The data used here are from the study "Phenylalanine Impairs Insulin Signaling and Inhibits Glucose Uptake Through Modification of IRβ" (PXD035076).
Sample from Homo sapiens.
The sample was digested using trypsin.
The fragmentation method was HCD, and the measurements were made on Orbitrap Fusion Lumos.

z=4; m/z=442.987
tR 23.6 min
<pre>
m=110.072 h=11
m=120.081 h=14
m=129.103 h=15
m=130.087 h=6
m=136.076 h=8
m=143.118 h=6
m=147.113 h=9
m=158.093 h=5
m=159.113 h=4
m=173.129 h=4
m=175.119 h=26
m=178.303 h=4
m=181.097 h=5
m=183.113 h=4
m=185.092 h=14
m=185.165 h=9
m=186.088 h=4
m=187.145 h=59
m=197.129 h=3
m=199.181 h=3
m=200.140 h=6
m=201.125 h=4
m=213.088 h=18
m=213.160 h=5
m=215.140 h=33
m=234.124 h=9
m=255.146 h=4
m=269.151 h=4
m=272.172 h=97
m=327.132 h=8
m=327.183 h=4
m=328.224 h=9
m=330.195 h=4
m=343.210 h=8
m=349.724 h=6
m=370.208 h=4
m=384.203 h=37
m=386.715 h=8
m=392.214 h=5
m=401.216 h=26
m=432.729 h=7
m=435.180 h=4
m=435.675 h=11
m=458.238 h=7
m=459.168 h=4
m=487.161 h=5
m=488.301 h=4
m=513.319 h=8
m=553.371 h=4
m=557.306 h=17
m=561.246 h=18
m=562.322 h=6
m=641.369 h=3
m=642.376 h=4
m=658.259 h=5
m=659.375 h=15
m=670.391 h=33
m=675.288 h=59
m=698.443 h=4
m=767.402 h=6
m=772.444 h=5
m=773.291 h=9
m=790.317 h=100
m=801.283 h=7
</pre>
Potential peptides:
- RVHLM(ox)NPM(ox)VPGLTGSK (confidence 0.90)
Modifications: oxidation on M5 and oxidation on M8
Chemical formula: C75H129N23O22S2
Monoisotopic mass: 1767.9124 Da
Matched intensity: 17%
Bonds covered: 7 of 15
Organism: Homo sapiens
Measured neutral mass: 1767.919 Da
Order not fixed by the main ion series: R1-M5, M8-V9, G11-L12, T13-S15
Peak identities: 384.20 b6^2; 129.10 y1-H2O; 659.38 y7; 120.08 b2-NH3^2; 110.07 imm. H; 147.11 y1; 432.73 b7^2; 562.32 y6; 130.09 y1-NH3; 767.40 b6; 392.21 y4; 330.20 y7^2; 327.18 b5^2; 641.37 y7-H2O